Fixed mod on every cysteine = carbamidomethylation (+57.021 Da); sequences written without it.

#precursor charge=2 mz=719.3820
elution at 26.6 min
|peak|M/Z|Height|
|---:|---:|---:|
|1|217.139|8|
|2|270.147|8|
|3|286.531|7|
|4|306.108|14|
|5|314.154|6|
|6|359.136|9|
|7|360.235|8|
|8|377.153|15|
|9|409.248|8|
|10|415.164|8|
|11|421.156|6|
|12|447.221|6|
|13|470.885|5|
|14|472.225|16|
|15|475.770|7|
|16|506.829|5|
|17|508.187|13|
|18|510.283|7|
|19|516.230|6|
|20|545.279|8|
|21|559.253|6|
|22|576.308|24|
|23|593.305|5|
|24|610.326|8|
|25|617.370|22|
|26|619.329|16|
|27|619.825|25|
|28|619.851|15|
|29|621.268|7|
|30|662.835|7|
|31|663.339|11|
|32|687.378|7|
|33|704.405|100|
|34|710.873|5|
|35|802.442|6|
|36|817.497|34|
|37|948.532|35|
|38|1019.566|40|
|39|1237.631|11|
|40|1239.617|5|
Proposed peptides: {"LSSMAMISGLSGRK": "high"}
Formula: C59H108N18O19S2
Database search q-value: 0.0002
Order not shown by the fragments: S3-M4, G9-S11, G12-K14
Interpreted peaks: 360.235 (y3), 617.370 (y6), 704.405 (y7), 817.497 (y8), 409.248 (y8++), 948.532 (y9), 1019.566 (y10), 510.283 (y10++), 1237.631 (y12), 619.329 (y12++), 662.835 (y13++), 621.268 (b6), 687.378 (y7-NH3), 610.326 (y12-H2O++), 270.147 (b3-H2O), 472.225 (b5-H2O), 710.873 (precursor-NH3++), 421.156 (int SMAM)

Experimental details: Biological source: Ovis aries. The proteins underwent trypsin digestion. Spectra were acquired on timsTOF Pro.